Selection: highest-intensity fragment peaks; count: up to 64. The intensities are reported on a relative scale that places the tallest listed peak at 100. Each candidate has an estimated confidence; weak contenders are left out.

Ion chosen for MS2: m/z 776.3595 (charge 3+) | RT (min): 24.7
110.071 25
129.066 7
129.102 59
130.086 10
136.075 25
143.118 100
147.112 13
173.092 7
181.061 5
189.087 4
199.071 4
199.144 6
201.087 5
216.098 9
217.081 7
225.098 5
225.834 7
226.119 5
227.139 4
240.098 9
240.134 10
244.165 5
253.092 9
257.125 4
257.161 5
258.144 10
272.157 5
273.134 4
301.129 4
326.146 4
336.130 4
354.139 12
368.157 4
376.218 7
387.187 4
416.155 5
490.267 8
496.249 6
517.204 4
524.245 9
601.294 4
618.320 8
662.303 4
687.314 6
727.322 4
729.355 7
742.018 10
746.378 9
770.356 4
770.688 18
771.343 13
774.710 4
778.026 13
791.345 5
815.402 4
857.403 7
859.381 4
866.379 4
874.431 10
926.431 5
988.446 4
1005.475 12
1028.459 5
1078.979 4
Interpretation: [Carbamidomethyl]-ITDHYKEYSQMQQQNTQK
Confidence: probable
Chemical formula: C98H151N29O35S
Theoretical neutral mass: 2326.0648 Da
Bond coverage: 13 of 17
Precursor neutral mass: 2326.057 Da
Order taken from the database: E7-Q10, T16-Q17
Matched peaks:
* 147.11 = y1
* 376.22 = y3
* 490.27 = y4
* 618.32 = y5
* 746.38 = y6
* 874.43 = y7
* 1005.48 = y8
* 1028.46 = y16++
* 1078.98 = y17++
* 272.16 = b2
* 387.19 = b3
* 524.25 = b4
* 687.31 = b5
* 815.40 = b6
* 727.32 = b11++
* 791.35 = b12++
* 129.10 = y1-H2O
* 130.09 = y1-NH3
* 257.16 = y2-H2O
* 258.14 = y2-NH3
* 601.29 = y5-NH3
* 729.36 = y6-NH3
* 857.40 = y7-NH3
* 988.45 = y8-NH3
* 926.43 = b7-H2O
* 143.12 = a1
* 244.17 = a2
* 496.25 = a4
* 770.36 = precursor-H2O+++
* 770.69 = precursor-NH3+++
* 189.09 = int TD-CO
* 199.07 = int TD-H2O
* 216.10 = int SQ
* 217.08 = int TD
* 225.10 = int DH-CO
* 253.09 = int DH
* 257.13 = int QQ
* 273.13 = int HY-CO
* 301.13 = int HY
* 336.13 = int TDH-H2O
* 354.14 = int TDH
* 416.16 = int DHY
* 517.20 = int TDHY
* 110.07 = imm. H
* 136.08 = imm. Y

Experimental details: Origin (species): Homo sapiens. PBAF (expressed in Expi293F cells) mixed 1:1 with acetylated nucleosome plus ADP-BeF3, cross-linked with DSS, acetone precipitated, reduced, alkylated, trypsin digested, C18 desalted; EASY-nLC, Q Exactive DDA, pLink2 analysis. Sample conditions: strain: Expi293F; material: purified recombinant PBAF complex bound to acetylated nucleosome; treatment: DSS cross-linking with ADP-BeF3. Protein cleavage by trypsin. The instrument in this experiment was Q Exactive; ions were fragmented by HCD.